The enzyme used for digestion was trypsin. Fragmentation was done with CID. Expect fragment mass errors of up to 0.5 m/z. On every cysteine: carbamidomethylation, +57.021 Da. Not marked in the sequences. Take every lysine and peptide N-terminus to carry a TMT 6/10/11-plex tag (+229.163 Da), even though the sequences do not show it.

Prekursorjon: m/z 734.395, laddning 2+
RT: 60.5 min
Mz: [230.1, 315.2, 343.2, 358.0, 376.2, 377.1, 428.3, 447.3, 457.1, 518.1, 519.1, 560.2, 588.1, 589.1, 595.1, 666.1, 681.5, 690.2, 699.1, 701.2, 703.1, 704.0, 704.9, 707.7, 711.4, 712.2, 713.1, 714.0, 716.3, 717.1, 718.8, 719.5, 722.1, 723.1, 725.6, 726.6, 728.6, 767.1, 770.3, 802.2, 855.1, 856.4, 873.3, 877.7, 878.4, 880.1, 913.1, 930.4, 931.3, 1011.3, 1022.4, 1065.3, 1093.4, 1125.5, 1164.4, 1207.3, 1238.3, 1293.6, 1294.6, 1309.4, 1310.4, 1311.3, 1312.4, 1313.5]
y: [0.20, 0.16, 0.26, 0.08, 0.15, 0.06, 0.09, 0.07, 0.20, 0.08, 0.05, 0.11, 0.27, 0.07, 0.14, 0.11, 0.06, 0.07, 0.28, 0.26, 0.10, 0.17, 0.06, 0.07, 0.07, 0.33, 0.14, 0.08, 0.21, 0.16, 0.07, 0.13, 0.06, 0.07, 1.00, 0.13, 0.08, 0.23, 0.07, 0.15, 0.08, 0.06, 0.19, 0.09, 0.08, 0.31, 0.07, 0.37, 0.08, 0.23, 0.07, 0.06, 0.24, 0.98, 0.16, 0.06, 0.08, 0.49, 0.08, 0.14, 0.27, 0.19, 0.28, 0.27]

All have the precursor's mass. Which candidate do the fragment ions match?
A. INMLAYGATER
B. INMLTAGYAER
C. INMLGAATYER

Candidate B. b and y ions that find a matching peak: 10 for A, 16 for B and 10 for C.

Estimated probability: 99%
Interpreted peaks: y5 (595.1); y6 (666.1); y7 (767.1); y8 (880.1); y9 (1011.3); y10 (1125.5); b1 (343.2); b2 (457.1); b3 (588.1); b4 (701.2); b5 (802.2); b6 (873.3); b7 (930.4); b8 (1093.4); b9 (1164.4); b10 (1293.6); y3-17 (358.0); b6-17 (856.4); a1 (315.2); a3 (560.2); parent-18^2 (725.6); b3 isotope (589.1); b7 isotope (931.3); b10 isotope (1294.6)